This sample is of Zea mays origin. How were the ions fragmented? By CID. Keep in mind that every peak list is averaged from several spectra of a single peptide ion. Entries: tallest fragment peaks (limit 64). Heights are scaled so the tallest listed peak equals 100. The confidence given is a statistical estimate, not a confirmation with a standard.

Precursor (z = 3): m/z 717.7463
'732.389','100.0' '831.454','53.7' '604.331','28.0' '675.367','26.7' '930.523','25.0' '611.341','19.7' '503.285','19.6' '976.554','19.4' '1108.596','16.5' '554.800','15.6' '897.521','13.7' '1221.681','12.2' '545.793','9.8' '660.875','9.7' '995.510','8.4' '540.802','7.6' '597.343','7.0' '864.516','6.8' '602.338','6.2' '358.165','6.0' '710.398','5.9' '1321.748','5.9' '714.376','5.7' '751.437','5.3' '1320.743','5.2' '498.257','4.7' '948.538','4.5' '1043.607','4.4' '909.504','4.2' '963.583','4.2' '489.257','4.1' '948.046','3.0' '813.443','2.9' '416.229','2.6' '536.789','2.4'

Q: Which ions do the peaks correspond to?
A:
  732.389 y(8)
  831.454 y(9)
  604.331 y(6)
  675.367 y(7)
  930.523 y(10)
  611.341 b(12)^2+
  503.285 y(5)
  976.554 y(20)^2+
  1108.596 b(11)
  554.800 b(11)^2+
  897.521 y(18)^2+
  1221.681 b(12)
  545.793 b(11)-H2O^2+
  660.875 b(13)^2+
  995.510 b(10)
  602.338 b(12)-H2O^2+
  358.165 b(4)
  1321.748 b(13) 13C
  714.376 y(8)-H2O
  1320.743 b(13)
  498.257 b(10)^2+
  948.538 y(19)^2+ 13C
  1043.607 y(11)
  489.257 b(10)-H2O^2+
  948.046 y(19)^2+
  813.443 y(9)-H2O
  416.229 y(9)^2+

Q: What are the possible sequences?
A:
1) AQGTPVRPTSILVVGATGTLGR (prob. 0.99)

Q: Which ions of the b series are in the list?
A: b4, b10, b11, b12 and b13.

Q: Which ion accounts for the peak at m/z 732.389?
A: The identity of the m/z 732.389 peak is y(8): the last 8 residues (GATGTLGR), charge 1+.

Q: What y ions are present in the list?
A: y5, y6, y7, y8, y9, y10, y11, y18, y19 and y20.